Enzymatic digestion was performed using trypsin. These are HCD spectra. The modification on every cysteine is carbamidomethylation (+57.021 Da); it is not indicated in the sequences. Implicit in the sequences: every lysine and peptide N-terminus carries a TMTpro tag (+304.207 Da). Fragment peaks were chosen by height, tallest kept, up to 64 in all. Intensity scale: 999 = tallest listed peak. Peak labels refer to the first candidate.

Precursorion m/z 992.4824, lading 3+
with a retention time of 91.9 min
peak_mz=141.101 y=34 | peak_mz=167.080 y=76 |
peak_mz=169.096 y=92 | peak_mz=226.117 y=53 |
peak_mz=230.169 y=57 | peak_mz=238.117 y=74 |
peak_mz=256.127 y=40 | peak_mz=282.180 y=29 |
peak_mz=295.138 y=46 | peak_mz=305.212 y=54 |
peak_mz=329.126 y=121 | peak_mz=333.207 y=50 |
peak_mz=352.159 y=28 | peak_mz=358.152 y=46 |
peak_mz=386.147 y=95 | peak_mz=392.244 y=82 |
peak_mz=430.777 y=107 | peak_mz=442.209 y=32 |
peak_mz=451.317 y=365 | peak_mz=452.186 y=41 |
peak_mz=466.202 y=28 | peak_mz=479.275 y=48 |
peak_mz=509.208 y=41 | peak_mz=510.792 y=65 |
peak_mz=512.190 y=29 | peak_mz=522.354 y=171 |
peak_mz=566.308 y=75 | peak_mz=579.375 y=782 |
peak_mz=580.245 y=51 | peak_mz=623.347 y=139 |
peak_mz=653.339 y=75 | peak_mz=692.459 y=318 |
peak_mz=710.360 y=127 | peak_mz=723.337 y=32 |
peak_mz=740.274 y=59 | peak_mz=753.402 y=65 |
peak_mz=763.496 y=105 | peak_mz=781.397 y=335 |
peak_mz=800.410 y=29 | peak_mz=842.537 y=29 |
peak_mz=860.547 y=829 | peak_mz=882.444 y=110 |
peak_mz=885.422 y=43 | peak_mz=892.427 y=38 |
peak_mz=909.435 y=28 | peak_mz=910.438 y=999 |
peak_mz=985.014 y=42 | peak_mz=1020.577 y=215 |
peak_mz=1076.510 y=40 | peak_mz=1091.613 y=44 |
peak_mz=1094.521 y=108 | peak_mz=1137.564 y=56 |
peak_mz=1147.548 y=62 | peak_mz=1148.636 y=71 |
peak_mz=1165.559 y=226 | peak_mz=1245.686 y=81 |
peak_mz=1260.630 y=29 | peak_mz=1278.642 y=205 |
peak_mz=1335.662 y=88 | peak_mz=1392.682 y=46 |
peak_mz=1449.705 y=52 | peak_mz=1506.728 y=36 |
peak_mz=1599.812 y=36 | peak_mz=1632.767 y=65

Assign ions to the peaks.
451.32: y1
522.35: y2
579.38: y3
692.46: y4
763.50: y5
860.55: y6
430.78: y6^2
1020.58: y7
510.79: y7^2
1091.61: y8
1148.64: y9
1245.69: y10
623.35: y10^2
392.24: b1
479.28: b2
566.31: b3
653.34: b4
710.36: b5
781.40: b6
910.44: b7
1094.52: b9
1165.56: b10
1278.64: b11
1335.66: b12
1392.68: b13
1449.71: b14
1506.73: b15
1599.81: y16-98
800.41: y16-98^2
892.43: b7-18
1076.51: b9-18
1147.55: b10-18
1260.63: b11-18
1632.77: b17-98
753.40: a6
882.44: a7
1137.56: a10
141.10: int PA-28
169.10: int PA
226.12: int PGA
238.12: int PSA-18
256.13: int PSA
282.18: int PAL
329.13: int ACP
386.15: int PGAC
442.21: int CPAL
305.21: whole tag

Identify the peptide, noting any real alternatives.
SSSSGAEPSALGGGGGS(ph)PGACPALGAK
Estimated probability: 99%

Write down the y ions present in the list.
y1, y2, y3, y4, y5, y6, y7, y8, y9 and y10.

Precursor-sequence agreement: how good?
Calculation gives m/z 992.4857, hence an error of -3.3 ppm.

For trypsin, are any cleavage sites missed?
It has none.

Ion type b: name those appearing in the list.
b1, b2, b3, b4, b5, b6, b7, b9, b10, b11, b12, b13, b14 and b15.